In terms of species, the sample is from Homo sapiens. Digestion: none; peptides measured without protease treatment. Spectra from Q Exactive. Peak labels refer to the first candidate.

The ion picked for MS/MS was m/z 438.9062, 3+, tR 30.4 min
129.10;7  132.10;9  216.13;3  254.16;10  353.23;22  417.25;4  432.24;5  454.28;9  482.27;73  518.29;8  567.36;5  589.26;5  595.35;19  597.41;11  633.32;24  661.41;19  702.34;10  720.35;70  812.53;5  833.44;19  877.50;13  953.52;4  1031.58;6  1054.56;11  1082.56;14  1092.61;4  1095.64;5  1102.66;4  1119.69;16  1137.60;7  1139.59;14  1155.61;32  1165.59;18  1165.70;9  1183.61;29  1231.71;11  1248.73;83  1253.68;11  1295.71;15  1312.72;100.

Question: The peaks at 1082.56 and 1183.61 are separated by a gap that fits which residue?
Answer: The observed gap, 101.05, agrees with the residue mass of threonine (T), 101.05.

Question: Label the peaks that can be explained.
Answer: y1 +L = 132.10, y4 +RET = 518.29, y5 +D = 633.32, y6 +S = 720.35, y7 +L = 833.44, b2 +RP = 254.16, b3 +V = 353.23, b4 +E = 482.27, b5 +L = 595.35, b8 +SDR = 953.52, b9 +E = 1082.56, b10 +T = 1183.61, y6-H2O = 702.34, b10-H2O = 1165.59, a4 = 454.28, a5 = 567.36, a9 = 1054.56, a10 = 1155.61

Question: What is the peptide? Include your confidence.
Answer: RPVELSDRETL, probability 99%

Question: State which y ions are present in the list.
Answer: y1, y4, y5, y6 and y7.